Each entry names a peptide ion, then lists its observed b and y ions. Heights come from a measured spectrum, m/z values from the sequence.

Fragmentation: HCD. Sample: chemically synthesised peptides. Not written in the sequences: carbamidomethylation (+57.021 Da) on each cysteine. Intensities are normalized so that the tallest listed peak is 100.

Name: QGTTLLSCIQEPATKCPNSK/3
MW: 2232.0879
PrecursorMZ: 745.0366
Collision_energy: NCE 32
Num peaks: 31
147.113 5 y(1)
186.087 11 b(2)
234.145 9 y(2)
287.135 7 b(3)
348.188 5 y(3)
388.183 2 b(4)
417.711 3 y(7)^2+
445.241 33 y(4)
453.229 3 y(8)^2+
501.267 3 b(5)
501.755 34 y(9)^2+
605.271 25 y(5)
614.351 3 b(6)
630.306 6 y(11)^2+
686.848 6 y(12)^2+
733.366 17 y(6)
766.863 12 y(13)^2+
810.379 38 y(14)^2+
834.414 14 y(7)
861.413 2 b(8)
866.921 28 y(15)^2+
905.451 7 y(8)
923.464 7 y(16)^2+
973.987 4 y(17)^2+
974.498 5 b(9)
1002.504 100 y(9)
1024.511 5 y(18)^2+
1131.546 19 y(10)
1259.605 12 y(11)
1372.689 5 y(12)
1619.752 4 y(14)

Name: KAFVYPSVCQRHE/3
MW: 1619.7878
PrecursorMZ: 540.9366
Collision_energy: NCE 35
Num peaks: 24
148.060 19 y(1)
200.139 8 b(2)
285.119 12 y(2)
347.208 5 b(3)
353.700 2 b(6)^2+
365.158 9 y(5)^2+
414.693 9 y(6)^2+
441.220 7 y(3)
446.276 20 b(4)
458.209 9 y(7)^2+
506.735 100 y(8)^2+
569.279 17 y(4)
588.267 48 y(9)^2+
609.340 34 b(5)
637.801 6 y(10)^2+
668.845 3 b(11)^2+
711.335 11 y(11)^2+
729.310 53 y(5)
746.854 9 y(12)^2+
793.424 9 b(7)
828.378 23 y(6)
915.410 29 y(7)
1012.463 78 y(8)
1175.526 15 y(9)

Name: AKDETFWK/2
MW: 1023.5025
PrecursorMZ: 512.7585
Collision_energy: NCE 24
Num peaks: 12
147.113 25 y(1)
200.139 27 b(2)
315.166 8 b(3)
333.192 13 y(2)
444.209 5 b(4)
477.240 39 y(7)^2+
480.261 9 y(3)
581.308 12 y(4)
692.325 6 b(6)
710.351 13 y(5)
825.378 100 y(6)
878.404 12 b(7)

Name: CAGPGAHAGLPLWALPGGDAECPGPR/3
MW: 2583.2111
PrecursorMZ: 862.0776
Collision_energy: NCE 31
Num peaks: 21
175.119 12 y(1)
232.075 4 b(2)
272.172 3 y(2)
289.096 3 b(3)
426.246 9 y(4)
495.235 4 b(11)^2+
551.777 11 b(12)^2+
556.743 31 y(11)^2+
586.277 12 y(5)
644.816 9 b(13)^2+
680.335 24 b(14)^2+
786.356 16 y(7)
798.385 4 y(15)^2+
892.409 25 b(10)
958.405 4 y(9)
1015.426 22 y(10)
1102.546 17 b(12)
1112.479 100 y(11)
1296.600 4 y(13)
1359.663 10 b(14)
1472.747 9 b(15)

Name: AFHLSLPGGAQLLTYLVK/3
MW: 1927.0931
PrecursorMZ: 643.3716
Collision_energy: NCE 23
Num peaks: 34
147.113 13 y(1)
246.181 17 y(2)
356.172 2 b(3)
359.265 9 y(3)
368.734 2 y(6)^2+
383.716 2 b(7)^2+
425.276 7 y(7)^2+
440.737 15 b(9)^2+
469.256 6 b(4)
476.256 38 b(10)^2+
489.305 14 y(8)^2+
522.329 22 y(4)
524.824 2 y(9)^2+
540.285 64 b(11)^2+
556.288 7 b(5)
596.827 59 b(12)^2+
623.376 66 y(5)
630.372 25 y(12)^2+
653.369 19 b(13)^2+
669.372 33 b(6)
686.914 2 y(13)^2+
703.893 11 b(14)^2+
736.460 100 y(6)
785.425 5 b(15)^2+
823.446 7 b(8)
841.967 12 b(16)^2+
849.544 55 y(7)
880.468 19 b(9)
891.501 2 b(17)^2+
951.505 26 b(10)
977.603 20 y(8)
1079.563 27 b(11)
1162.683 4 y(11)
1192.647 2 b(12)

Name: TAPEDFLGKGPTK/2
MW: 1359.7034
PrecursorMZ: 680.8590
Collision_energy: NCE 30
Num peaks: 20
147.113 2 y(1)
173.092 4 b(2)
248.160 1 y(2)
270.145 1 b(3)
345.213 1 y(3)
399.187 1 b(4)
402.235 5 y(4)
481.769 1 y(9)^2+
530.330 1 y(5)
546.290 2 y(10)^2+
587.351 9 y(6)
594.817 100 y(11)^2+
630.335 5 y(12)^2+
661.283 1 b(6)
700.435 5 y(7)
774.367 1 b(7)
847.504 4 y(8)
962.531 10 y(9)
1091.573 5 y(10)
1188.626 11 y(11)

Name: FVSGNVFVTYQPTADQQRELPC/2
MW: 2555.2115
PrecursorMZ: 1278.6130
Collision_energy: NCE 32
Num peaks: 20
179.048 12 y(1)
247.144 14 b(2)
276.101 64 y(2)
389.185 4 y(3)
505.241 23 b(5)
604.309 41 b(6)
674.329 10 y(5)
751.377 15 b(7)
802.388 3 y(6)
850.446 15 b(8)
930.446 25 y(7)
951.493 4 b(9)
1045.473 15 y(8)
1114.557 3 b(10)
1116.510 5 y(9)
1217.558 3 y(10)
1314.611 100 y(11)
1442.669 14 y(12)
1605.733 11 y(13)
1706.780 17 y(14)

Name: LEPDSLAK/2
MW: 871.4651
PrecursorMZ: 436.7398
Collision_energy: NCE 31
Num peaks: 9
147.113 25 y(1)
218.150 8 y(2)
243.134 32 b(2)
315.676 46 y(6)^2+
331.234 3 y(3)
418.266 14 y(4)
533.293 9 y(5)
630.346 100 y(6)
759.388 5 y(7)

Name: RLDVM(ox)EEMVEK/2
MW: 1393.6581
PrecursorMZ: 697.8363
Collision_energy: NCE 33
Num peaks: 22
147.113 100 y(1)
270.192 6 b(2)
276.155 74 y(2)
316.165 9 b(5)^2+
375.224 34 y(3)
380.687 15 b(6)^2+
385.219 43 b(3)
445.208 40 b(7)^2+
484.288 16 b(4)
506.264 24 y(4)
510.728 6 b(8)^2+
560.262 7 b(9)^2+
631.323 21 b(5)
635.307 11 y(5)
760.366 33 b(6)
764.349 5 y(6)
889.408 88 b(7)
1010.453 10 y(8)
1020.449 93 b(8)
1119.517 55 b(9)
1238.564 3 y(10)
1248.560 34 b(10)

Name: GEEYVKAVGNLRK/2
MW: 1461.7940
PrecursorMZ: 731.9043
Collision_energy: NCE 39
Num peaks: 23
147.113 5 y(1)
187.071 86 b(2)
303.214 3 y(2)
316.114 81 b(3)
379.238 3 y(7)^2+
416.298 3 y(3)
443.285 10 y(8)^2+
479.177 13 b(4)
492.819 2 y(9)^2+
530.341 3 y(4)
574.351 2 y(10)^2+
578.246 3 b(5)
587.362 27 y(5)
638.872 2 y(11)^2+
658.852 1 b(12)^2+
686.431 30 y(6)
757.468 100 y(7)
777.378 5 b(7)
876.446 1 b(8)
885.563 69 y(8)
984.631 25 y(9)
1147.695 9 y(10)
1276.737 4 y(11)

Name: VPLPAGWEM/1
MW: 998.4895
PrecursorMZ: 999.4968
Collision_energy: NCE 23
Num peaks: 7
478.302 10 b(5)
535.324 10 b(6)
690.292 100 y(6)
721.403 28 b(7)
803.376 13 y(7)
850.446 34 b(8)
900.428 16 y(8)

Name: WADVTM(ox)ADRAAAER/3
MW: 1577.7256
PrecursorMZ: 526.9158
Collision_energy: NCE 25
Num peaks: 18
175.119 3 y(1)
258.124 13 b(2)
304.162 1 y(2)
337.191 3 y(6)^2+
373.151 4 b(3)
375.199 1 y(3)
394.704 1 y(7)^2+
430.223 3 y(8)^2+
446.236 1 y(4)
472.219 1 b(4)
503.740 7 y(9)^2+
554.264 28 y(10)^2+
567.256 1 b(10)^2+
603.798 21 y(11)^2+
661.312 100 y(12)^2+
673.374 1 y(6)
696.830 65 y(13)^2+
702.814 1 b(13)^2+

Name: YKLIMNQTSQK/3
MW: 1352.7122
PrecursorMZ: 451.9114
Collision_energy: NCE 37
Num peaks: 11
147.113 87 y(1)
275.171 27 y(2)
292.166 69 b(2)
362.203 100 y(3)
405.250 70 b(3)
463.251 82 y(4)
518.334 49 b(4)
591.310 18 y(5)
649.374 16 b(5)
705.353 26 y(6)
836.393 8 y(7)